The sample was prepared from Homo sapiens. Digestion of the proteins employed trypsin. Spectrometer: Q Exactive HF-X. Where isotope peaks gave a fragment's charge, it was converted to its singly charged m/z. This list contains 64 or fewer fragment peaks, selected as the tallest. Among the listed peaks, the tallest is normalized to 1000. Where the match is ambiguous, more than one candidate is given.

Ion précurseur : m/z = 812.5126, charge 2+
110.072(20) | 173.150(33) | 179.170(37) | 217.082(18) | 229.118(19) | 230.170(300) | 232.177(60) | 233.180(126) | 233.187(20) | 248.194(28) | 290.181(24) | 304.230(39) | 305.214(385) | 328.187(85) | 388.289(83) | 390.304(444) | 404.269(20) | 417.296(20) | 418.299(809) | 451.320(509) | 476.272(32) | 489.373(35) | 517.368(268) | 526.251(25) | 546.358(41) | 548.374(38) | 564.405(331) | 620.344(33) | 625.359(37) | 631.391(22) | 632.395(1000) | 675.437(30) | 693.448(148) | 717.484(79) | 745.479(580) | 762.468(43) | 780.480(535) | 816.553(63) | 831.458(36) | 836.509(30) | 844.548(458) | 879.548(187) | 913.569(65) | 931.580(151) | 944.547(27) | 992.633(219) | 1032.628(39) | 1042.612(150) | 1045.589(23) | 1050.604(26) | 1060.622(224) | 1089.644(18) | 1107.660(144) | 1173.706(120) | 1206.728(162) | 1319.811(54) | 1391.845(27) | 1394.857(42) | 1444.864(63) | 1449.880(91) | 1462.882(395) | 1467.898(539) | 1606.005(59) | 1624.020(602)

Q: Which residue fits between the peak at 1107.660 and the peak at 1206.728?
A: The interval measures 99.068 and matches valine (V), residue mass 99.068.

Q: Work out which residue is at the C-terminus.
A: K (lysine).

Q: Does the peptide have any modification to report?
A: Yes. Modification list: a TMTpro tag on the N-terminus and a TMTpro tag on K9.

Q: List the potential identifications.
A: [+304.2071]-IVDLVSELK[+304.2071]
Probability correct: 0.99

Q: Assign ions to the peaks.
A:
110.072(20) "unassigned" | 173.150(33) "unassigned" | 179.170(37) "unassigned" | 217.082(18) "int(SE)" | 229.118(19) "int(DL)" | 230.170(300) "unassigned" | 232.177(60) "unassigned" | 233.180(126) "unassigned" | 233.187(20) "unassigned" | 248.194(28) "unassigned" | 290.181(24) "unassigned" | 304.230(39) "unassigned" | 305.214(385) "whole tag" | 328.187(85) "int(VDL)" | 388.289(83) "unassigned" | 390.304(444) "a1+" | 404.269(20) "unassigned" | 417.296(20) "unassigned" | 418.299(809) "b1+" | 451.320(509) "y1+" | 476.272(32) "unassigned" | 489.373(35) "a2+" | 517.368(268) "b2+" | 526.251(25) "unassigned" | 546.358(41) "unassigned" | 548.374(38) "unassigned" | 564.405(331) "y2+" | 620.344(33) "unassigned" | 625.359(37) "unassigned" | 631.391(22) "unassigned" | 632.395(1000) "b3+" | 675.437(30) "y3-H2O+" | 693.448(148) "y3+" | 717.484(79) "a4+" | 745.479(580) "b4+" | 762.468(43) "y4-H2O+" | 780.480(535) "y4+" | 816.553(63) "a5+" | 831.458(36) "unassigned" | 836.509(30) "unassigned" | 844.548(458) "b5+" | 879.548(187) "y5+" | 913.569(65) "b6-H2O+" | 931.580(151) "b6+" | 944.547(27) "unassigned" | 992.633(219) "y6+" | 1032.628(39) "a7+" | 1042.612(150) "b7-H2O+" | 1045.589(23) "unassigned" | 1050.604(26) "unassigned" | 1060.622(224) "b7+" | 1089.644(18) "y7-H2O+" | 1107.660(144) "y7+" | 1173.706(120) "b8+" | 1206.728(162) "y8+" | 1319.811(54) "unassigned" | 1391.845(27) "unassigned" | 1394.857(42) "unassigned" | 1444.864(63) "unassigned" | 1449.880(91) "unassigned" | 1462.882(395) "unassigned" | 1467.898(539) "unassigned" | 1606.005(59) "unassigned" | 1624.020(602) "prec+"

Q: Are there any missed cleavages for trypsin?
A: Zero missed sites.

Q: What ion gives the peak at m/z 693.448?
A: Peak m/z 693.448 -> y3+: the last 3 residues (ELK), charge 1+.